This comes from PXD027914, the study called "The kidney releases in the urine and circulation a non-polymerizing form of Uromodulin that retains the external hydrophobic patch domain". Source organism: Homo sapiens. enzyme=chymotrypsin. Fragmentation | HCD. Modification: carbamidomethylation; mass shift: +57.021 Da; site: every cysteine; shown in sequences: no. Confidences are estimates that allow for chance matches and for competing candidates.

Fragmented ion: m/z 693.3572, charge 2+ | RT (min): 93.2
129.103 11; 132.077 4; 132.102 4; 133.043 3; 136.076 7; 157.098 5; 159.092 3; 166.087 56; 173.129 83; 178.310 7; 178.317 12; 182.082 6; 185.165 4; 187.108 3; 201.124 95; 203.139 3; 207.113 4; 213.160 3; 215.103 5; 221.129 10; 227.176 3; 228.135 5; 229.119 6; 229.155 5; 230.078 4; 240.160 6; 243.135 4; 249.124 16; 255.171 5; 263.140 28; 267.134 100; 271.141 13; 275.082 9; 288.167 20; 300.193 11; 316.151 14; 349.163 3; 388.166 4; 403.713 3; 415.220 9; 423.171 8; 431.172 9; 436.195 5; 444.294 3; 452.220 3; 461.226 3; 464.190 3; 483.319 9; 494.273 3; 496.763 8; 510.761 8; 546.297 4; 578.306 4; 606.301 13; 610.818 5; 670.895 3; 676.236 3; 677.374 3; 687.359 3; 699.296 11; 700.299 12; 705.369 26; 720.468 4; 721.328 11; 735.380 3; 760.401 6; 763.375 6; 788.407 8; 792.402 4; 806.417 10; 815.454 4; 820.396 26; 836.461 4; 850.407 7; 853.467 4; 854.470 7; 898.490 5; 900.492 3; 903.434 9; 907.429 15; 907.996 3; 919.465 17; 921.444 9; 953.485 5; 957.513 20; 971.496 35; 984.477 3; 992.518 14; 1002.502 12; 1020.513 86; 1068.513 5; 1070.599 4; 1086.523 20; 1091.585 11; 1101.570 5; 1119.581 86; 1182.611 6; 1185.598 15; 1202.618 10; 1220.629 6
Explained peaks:
mz,ion
267.134,y2
201.124,b2
1020.513,b10
1119.581,b11
173.129,a2
166.087,y1
971.496,y9
1086.523,y10
249.124,y2-H2O
1185.598,y11
907.429,b9
992.518,a10
606.301,int. PNHSGL
1002.502,b10-H2O
1091.585,a11
300.193,b3
1202.618,b12-H2O
415.220,b4
510.761,b10^2
850.407,b8
1220.629,b12
763.375,b7
760.401,y7
215.103,int. VD
1101.570,b11-H2O
953.485,y9-H2O
436.195,int. PNHS
1068.513,y10-H2O
610.818,b12^2
185.165,int. LV-CO
349.163,int. PNH
735.380,a7
187.108,int. VD-CO
464.190,int. DPNH
213.160,int. LV
Candidates:
- SLVDPNHSGLVTF	99%
Modified residues: none
Chemical formula: C62H96N16O20
Theoretical neutral mass: 1384.6987 Da
Error: +0.8 ppm
Bonds covered: 10 of 12
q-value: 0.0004
From protein: Alpha-actinin-4 (ACTN4, O43707)
Organism: Homo sapiens
Precursor neutral mass: 1384.700 Da
Specificity: one end was not made by the enzyme